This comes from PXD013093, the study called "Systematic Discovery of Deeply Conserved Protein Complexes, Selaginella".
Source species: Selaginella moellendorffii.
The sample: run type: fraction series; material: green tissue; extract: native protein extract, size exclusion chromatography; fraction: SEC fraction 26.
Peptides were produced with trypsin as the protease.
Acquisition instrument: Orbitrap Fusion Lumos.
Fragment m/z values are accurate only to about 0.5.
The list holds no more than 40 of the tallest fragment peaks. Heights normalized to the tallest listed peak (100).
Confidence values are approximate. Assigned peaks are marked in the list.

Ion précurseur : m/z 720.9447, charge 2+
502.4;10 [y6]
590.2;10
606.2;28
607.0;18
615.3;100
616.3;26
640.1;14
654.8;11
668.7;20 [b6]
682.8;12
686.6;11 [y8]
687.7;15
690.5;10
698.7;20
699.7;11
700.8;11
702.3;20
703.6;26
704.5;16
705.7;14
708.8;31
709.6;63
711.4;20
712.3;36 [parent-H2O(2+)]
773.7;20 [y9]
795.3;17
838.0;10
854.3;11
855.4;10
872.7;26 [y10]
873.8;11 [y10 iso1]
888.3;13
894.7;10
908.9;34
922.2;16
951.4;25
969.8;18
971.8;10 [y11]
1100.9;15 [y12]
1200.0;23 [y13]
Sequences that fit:
#1 KIVEVVSLAGALGGK, probability 99%
Modified residues: none
Calculated monoisotopic mass: 1439.8712 Da
Share of listed intensity explained: 22%
Bond coverage: 7 of 14
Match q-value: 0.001
Observed mass: 1439.875 Da
Cleavage: one end was not made by the enzyme
Residues the ladder does not order: K1-I2, L8-A9, G10-K15